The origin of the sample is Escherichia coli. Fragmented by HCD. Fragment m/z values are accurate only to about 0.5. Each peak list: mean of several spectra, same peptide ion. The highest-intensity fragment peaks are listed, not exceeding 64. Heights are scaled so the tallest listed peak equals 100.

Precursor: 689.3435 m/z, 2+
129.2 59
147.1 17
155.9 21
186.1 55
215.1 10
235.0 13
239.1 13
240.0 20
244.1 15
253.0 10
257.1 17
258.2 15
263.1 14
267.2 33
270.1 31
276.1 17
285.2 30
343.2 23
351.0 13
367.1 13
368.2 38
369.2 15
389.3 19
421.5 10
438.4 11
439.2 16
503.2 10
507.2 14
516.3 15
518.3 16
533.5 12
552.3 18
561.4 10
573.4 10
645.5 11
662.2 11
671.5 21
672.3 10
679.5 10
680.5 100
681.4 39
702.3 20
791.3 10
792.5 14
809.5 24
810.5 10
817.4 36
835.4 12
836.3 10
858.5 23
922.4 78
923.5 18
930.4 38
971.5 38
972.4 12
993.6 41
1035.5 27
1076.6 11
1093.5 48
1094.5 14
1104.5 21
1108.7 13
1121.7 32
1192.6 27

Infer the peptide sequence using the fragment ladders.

The precursor ion at m/z 689.3435 carries charge 2+, so its neutral mass is 1376.672 Da.

y series, C-terminal residue first, counted from water plus a proton (19.018):
y2 270.1: +251.1 = a gap consistent with H + N
y3 369.2: +99.1 = V
y4 516.3: +147.1 = F
y5 645.5: +129.2 = E
y6 702.3: +56.8 = G
y7 817.4: +115.1 = D
y8 930.4: +113.0 = L/I
y9 1093.5: +163.1 = Y
y10 1192.6: +99.1 = V
End of the y ladder to MH+: 185.1 = a gap consistent with A + N, or G + K/Q

Start at 1.007 (a proton) and follow the b series from the N-terminus:
b2 186.1: +185.1 = a gap consistent with A + N, or G + K/Q
b3 285.2: +99.1 = V
b5 561.4: +276.2 = a gap consistent with E + F, or E + M(+15.99), or L/I + Y
b? 1108.7: +547.3 = an unresolved gap
MH+ less water exceeds the last b ion by 251.0, corresponding to a gap consistent with H + N

These singly charged ions give only part of the sequence: {185.1}VYLDGEFV{251.1}. L stands for leucine or isoleucine, which have the same mass.

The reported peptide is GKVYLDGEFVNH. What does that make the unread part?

Gap 185.1 -> GK (185.116)
Gap 251.1 -> NH (251.102)
The peptide's calculated mass is 1376.672 Da.

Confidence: confident
Interpreted peaks: 186.1 -> b2, 267.2 -> b3-18, 270.1 -> y2, 285.2 -> b3, 369.2 -> y3, 516.3 -> y4, 533.5 -> a5, 561.4 -> b5, 645.5 -> y5, 680.5 -> prec-18^2, 702.3 -> y6, 817.4 -> y7, 930.4 -> y8, 1093.5 -> y9, 1094.5 -> y9 M+1, 1108.7 -> b10, 1192.6 -> y10